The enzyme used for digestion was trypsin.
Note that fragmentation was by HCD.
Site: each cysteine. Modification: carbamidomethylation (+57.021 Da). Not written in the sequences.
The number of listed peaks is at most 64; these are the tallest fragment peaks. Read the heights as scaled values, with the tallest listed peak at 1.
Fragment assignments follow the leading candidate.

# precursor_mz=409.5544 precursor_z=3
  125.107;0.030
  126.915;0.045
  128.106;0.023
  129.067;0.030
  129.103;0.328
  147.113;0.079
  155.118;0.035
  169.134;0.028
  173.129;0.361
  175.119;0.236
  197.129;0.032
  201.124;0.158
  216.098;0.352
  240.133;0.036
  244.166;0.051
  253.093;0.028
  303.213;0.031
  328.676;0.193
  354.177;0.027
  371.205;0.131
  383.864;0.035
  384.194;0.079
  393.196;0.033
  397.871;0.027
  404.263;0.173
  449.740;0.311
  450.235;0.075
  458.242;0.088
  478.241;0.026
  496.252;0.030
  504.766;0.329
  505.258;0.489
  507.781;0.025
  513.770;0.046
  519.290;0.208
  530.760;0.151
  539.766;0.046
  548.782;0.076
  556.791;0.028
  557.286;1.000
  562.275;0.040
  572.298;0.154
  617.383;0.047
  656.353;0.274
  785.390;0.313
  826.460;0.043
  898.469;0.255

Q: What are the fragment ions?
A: 175.12 y1 +R, 303.21 y2 +K, 404.26 y3 +T, 519.29 y4 +D, 656.35 y5 +H, 328.68 y5^2+, 785.39 y6 +E, 393.20 y6^2+, 898.47 y7 +L, 449.74 y7^2+, 513.77 y8^2+ +Q, 557.29 y9^2+ +S, 201.12 b2 +LS, 384.19 y6-H2O^2+, 504.77 y8-H2O^2+, 505.26 y8-NH3^2+, 548.78 y9-NH3^2+, 173.13 a2, 216.10 int SQ, 253.09 int HD

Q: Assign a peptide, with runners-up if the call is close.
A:
1. LSQLEHDTKR: 0.99

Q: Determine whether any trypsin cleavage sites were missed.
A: missed=1; after K9.

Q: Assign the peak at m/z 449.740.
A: The ion y7^2+ accounts for m/z 449.740: the last 7 residues (LEHDTKR), charge 2+.